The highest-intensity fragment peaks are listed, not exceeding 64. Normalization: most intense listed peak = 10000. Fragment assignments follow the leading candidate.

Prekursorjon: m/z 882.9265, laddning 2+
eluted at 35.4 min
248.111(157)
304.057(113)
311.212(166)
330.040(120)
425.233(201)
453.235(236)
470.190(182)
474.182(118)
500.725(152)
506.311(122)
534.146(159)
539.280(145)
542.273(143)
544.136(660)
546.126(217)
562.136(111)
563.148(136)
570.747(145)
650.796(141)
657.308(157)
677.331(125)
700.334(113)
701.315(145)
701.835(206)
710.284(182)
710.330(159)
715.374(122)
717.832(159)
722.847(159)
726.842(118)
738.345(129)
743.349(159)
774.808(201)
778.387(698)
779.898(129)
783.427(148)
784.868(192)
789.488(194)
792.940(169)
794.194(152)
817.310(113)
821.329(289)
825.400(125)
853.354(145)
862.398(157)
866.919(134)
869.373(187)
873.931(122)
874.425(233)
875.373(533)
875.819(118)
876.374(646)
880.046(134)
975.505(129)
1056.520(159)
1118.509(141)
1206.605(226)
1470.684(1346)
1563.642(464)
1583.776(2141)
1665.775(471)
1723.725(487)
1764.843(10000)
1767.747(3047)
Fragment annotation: b4 425.233, y4 453.235, b6 539.280, y6 677.331, b14²⁺ 700.334, b15-H2O²⁺ 726.842, y15²⁺ 784.868, precursor-H2O²⁺ 873.931, precursor-NH3²⁺ 874.425, b15 1470.684, b16 1583.776, y16 1665.775, precursor 1764.843
Interpretation: VPLDGGGYTIDHSSAIY
Est. probability: 99%
Could also be: none found
Theoretical neutral mass: 1763.8366 Da; Precursor mass error: +1.0 ppm; Bonds covered: 9 of 16; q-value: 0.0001; Protein: SCO1/SenC family protein (CCNA_03618, A0A0H3CC20); Location: 144-160; Species: Caulobacter vibrioides; Neutral mass: 1763.838 Da; Termini: one end was not made by the enzyme

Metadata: The sample originates from Caulobacter vibrioides NA1000. Digest: trypsin. For these measurements the instrument was timsTOF Pro.